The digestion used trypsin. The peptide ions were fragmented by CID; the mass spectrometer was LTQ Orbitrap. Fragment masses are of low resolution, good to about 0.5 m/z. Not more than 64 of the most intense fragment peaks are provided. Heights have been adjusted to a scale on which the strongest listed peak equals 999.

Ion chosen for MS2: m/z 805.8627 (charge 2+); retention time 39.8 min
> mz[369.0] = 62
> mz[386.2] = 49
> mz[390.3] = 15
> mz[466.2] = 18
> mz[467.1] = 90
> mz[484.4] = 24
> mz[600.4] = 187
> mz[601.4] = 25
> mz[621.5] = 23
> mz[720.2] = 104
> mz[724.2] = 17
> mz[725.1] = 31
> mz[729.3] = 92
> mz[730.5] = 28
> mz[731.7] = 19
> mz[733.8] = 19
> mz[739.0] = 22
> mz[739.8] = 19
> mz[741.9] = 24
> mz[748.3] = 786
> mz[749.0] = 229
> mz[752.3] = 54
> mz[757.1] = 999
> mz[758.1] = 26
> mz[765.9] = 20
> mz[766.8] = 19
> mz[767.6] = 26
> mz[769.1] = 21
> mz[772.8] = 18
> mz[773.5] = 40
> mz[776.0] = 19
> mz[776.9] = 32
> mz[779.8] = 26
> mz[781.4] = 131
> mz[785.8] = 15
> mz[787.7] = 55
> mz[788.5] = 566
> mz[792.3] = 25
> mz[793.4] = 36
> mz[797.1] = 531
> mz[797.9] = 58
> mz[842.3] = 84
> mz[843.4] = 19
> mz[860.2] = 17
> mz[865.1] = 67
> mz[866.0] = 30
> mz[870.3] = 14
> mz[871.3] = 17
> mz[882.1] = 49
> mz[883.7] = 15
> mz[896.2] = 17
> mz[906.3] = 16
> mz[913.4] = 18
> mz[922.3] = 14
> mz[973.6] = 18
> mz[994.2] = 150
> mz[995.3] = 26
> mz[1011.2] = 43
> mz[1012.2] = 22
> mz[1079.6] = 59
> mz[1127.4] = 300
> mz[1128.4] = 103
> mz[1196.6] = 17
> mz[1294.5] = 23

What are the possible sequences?
  C(cam)RS(ph)PGMLEPLGSAR | almost certain

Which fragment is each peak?
386.2: b3-H3PO4, 467.1: b3-NH3, 600.4: y6, 601.4: y6+i, 729.3: y7, 730.5: y7+i, 757.1: parent-H3PO4(2+), 769.1: b6, 797.1: parent-H2O(2+), 842.3: y8, 843.4: y8+i, 865.1: b7-NH3, 866.0: b7-NH3+i, 882.1: b7, 994.2: b8-NH3, 995.3: b8-NH3+i, 1011.2: b8, 1012.2: b8+i, 1127.4: y11, 1128.4: y11+i, 1196.6: y12-H3PO4, 1294.5: y12

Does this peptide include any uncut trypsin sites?
Missed after R2; count 1.

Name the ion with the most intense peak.
For m/z 757.1, the assignment is parent-H3PO4(2+): the whole peptide after loss of phosphoric acid.